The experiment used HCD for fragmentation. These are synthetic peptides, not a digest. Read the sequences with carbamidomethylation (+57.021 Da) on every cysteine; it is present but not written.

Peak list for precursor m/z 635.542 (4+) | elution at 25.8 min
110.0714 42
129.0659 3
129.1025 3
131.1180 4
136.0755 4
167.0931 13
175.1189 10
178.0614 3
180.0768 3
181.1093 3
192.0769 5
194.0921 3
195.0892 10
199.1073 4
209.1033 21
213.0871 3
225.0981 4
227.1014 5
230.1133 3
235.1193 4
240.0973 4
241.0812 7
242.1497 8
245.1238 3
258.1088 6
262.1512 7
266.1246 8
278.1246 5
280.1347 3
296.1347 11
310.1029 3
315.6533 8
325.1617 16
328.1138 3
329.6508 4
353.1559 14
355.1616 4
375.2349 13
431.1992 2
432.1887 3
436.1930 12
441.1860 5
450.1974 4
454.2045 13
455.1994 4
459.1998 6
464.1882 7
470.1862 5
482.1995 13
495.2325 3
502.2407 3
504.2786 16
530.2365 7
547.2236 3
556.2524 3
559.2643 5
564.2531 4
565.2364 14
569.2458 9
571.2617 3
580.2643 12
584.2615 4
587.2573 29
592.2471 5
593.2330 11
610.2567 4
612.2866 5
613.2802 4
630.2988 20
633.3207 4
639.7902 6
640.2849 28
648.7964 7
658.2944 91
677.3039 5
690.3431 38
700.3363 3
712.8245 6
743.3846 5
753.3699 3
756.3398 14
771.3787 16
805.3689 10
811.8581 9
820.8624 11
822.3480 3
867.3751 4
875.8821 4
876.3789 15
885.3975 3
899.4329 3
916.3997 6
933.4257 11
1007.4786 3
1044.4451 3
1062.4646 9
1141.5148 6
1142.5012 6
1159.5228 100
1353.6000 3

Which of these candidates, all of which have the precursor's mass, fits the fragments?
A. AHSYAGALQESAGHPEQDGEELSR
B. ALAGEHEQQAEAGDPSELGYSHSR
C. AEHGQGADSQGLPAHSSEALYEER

Answer: A
Totals of matched b and y ions: 26 for A, 5 for B and 4 for C.

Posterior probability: 99%
Ion assignments: {"imm H": 110.07, "int(AG)": 129.07, "imm Y": 136.08, "int(GH-CO)": 167.09, "y1": 175.12, "a2": 181.11, "int(GH)": 195.09, "int(PE-CO)": 199.11, "b2": 209.10, "int(HS)": 225.10, "int(PE)": 227.10, "int(QE-CO)": 230.11, "int(HP)": 235.12, "int(QE-H2O)": 240.10, "int(LQ)": 242.15, "y2-NH3": 245.12, "int(QE)": 258.11, "y2": 262.15, "int(AGH)": 266.12, "b3-H2O": 278.12, "b3": 296.13, "b7 2+": 329.65, "int(SAGH)": 353.16, "int(PEQ)": 355.16, "y3": 375.23, "b4-H2O": 441.19, "b4": 459.20, "int(PEQD)": 470.19, "a5": 502.24, "y4": 504.28, "b5": 530.24, "a6": 559.26, "b6-H2O": 569.25, "y10-H2O 2+": 571.26, "y10 2+": 580.26, "b6": 587.26, "b13-H2O 2+": 613.28, "a7": 630.30, "y5": 633.32, "y11-H2O 2+": 639.79, "b7-H2O": 640.28, "y11 2+": 648.80, "b7": 658.29, "y12 2+": 677.30, "y6": 690.34, "y13 2+": 712.82, "a8": 743.38, "b8-H2O": 753.37, "y14 2+": 756.34, "b8": 771.38, "y7": 805.37, "y15-H2O 2+": 811.86, "y15 2+": 820.86, "y16-H2O 2+": 875.88, "y16-NH3 2+": 876.38, "b9": 899.43, "y8-NH3": 916.40, "y8": 933.43, "y9": 1062.46, "y10-H2O": 1141.51, "y10-NH3": 1142.50, "y10": 1159.52, "y12": 1353.60}